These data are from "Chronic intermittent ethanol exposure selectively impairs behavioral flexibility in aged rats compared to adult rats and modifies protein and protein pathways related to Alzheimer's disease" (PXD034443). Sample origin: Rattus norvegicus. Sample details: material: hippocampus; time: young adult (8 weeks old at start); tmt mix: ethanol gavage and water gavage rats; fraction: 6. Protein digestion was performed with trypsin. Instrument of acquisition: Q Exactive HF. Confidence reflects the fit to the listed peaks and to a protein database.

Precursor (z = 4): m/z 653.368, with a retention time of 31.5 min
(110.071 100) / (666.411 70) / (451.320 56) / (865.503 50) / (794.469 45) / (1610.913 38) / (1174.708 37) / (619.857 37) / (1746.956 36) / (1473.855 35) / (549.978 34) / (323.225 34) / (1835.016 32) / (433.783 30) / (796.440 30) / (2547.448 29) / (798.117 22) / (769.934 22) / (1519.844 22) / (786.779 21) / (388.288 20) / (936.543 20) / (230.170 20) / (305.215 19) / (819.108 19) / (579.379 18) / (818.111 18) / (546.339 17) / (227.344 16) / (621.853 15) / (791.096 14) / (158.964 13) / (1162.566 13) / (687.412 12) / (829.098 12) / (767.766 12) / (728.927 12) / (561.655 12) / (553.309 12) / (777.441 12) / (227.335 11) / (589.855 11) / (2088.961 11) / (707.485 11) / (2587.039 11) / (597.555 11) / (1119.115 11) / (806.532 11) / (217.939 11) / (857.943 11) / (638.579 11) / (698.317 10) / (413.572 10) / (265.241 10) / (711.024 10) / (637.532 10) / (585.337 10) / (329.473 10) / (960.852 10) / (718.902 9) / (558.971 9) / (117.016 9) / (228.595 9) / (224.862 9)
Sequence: [TMTpro]-EK[TMTpro]PQM[Oxidation]PTTHAAQSQK[TMTpro] - confident
Monoisotopic mass: 2609.4417 Da
Cleavages seen: 10 of 14
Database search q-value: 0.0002
From protein: Ubiquitin-associated protein 2 (Ubap2, A0A0G2JYI7)
Protein positions: 33-47
Protein's organism: Rattus norvegicus
Order not fixed by the main ion series: E1-K2, P3-Q4, P6-T7, T8-H9
Fragment matches:
- imm(H), 110.071
- whole tag, 305.215
- b2++, 433.783
- y1, 451.320
- b4++, 546.339
- b9+++, 558.971
- y2, 579.379
- b5++, 619.857
- y3, 666.411
- b7++, 718.902
- y4-NH3, 777.441
- y4, 794.469
- y5, 865.503
- y6, 936.543
- b5-CH4SO, 1174.708
- b8-CH4SO, 1473.855
- b8-H2O, 1519.844
- b9-CH4SO, 1610.913